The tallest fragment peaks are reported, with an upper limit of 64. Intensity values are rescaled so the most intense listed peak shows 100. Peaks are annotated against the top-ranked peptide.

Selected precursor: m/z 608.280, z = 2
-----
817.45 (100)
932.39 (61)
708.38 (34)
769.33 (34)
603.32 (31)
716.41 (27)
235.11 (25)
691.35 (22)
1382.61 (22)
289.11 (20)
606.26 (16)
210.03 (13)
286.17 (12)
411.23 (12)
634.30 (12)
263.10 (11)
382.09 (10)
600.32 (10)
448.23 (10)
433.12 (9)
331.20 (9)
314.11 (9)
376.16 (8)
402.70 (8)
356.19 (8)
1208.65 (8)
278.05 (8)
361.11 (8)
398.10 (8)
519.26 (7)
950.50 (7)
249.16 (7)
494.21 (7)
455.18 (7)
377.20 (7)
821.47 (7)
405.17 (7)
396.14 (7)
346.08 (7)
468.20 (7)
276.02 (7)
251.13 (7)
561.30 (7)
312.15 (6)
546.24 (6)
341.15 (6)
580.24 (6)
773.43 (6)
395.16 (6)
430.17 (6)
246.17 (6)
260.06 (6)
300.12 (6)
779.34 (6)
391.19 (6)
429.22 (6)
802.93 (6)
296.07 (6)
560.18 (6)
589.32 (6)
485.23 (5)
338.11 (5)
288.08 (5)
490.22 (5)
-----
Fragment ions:
331.20	y3
263.10	b2
235.11	a2
Top hit: DFSSSPTYSPK
Confidence: 60%

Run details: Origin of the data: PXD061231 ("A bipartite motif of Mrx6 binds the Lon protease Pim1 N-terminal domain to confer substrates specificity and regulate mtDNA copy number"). The sample was taken from Saccharomyces cerevisiae. The sample: material: mitochondria. Protease for the digest: trypsin. Acquired on impact II. The software merged each recognised isotope cluster into one peak at charge 1.